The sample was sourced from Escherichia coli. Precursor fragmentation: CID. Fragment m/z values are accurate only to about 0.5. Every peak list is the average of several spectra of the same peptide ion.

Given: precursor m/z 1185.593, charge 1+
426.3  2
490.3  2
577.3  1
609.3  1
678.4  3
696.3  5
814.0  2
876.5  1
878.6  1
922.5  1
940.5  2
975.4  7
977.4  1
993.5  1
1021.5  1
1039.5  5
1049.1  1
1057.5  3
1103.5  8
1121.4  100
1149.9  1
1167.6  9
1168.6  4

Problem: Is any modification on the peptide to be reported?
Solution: Yes, it bears oxidation on M9.

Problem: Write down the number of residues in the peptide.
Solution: It has 11 residues.

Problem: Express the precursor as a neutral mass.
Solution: 1184.586 Da, from (m/z − 1.00728) × 1.

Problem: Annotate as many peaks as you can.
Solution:
696.3 → b7
1039.5 → b10
678.4 → b7-18
1167.6 → precursor-18

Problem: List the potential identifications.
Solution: HAVTEASPM[+15.9949]VK 99%